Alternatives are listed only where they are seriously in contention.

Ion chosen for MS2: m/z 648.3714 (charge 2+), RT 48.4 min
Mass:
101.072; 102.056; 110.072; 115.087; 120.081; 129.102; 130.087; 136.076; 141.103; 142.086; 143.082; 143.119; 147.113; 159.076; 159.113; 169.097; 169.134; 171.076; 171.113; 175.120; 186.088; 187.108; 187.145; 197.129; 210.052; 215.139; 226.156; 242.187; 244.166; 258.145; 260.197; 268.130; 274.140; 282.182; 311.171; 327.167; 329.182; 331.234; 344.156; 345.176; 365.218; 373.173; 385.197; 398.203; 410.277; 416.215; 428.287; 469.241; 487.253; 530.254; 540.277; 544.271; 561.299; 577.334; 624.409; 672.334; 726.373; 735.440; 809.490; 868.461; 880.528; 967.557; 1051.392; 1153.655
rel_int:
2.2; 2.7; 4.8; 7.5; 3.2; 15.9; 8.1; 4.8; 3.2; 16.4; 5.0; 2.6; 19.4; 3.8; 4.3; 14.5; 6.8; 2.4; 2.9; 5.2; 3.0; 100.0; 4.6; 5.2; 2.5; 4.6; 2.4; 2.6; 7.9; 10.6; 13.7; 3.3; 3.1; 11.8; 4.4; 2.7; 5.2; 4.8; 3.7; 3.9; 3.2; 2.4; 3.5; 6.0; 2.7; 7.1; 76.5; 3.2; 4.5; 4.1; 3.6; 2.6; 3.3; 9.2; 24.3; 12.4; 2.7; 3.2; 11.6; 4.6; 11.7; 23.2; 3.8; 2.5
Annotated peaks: y1 147.113; y2 260.197; y3 331.234; y4 428.287; y6 624.409; y8 809.490; y9 880.528; y10 967.557; y11 1153.655; y11++ 577.334; b2 143.082; b3 329.182; b4 416.215; b5 487.253; b6 544.271; b7 672.334; b8++ 385.197; b9 868.461; y1-H2O 129.102; y1-NH3 130.087; y2-H2O 242.187; y4-H2O 410.277; y7-NH3 735.440; b3-H2O 311.171; b4-H2O 398.203; b5-H2O 469.241; a2 115.087; int PA-CO 141.103; int SA 159.076; int PA 169.097; int PV-CO 169.134; int GQ 186.088; int PV 197.129; int AK[+58.0055] 258.145; int K[+58.0055]S 274.140; int PAL 282.182; int AK[+58.0055]S-H2O 327.167; int SAGQ 344.156; int AK[+58.0055]S 345.176; int PVPA 365.218; Q immonium 101.072
Possible identities:
* AAK[+58.0055]SAGQPVPALK | fair, 75%

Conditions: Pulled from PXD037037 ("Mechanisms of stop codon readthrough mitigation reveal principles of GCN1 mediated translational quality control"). The study's record names Caenorhabditis elegans and Homo sapiens. Enzyme: trypsin. Data were collected with HCD fragmentation on Q Exactive HF.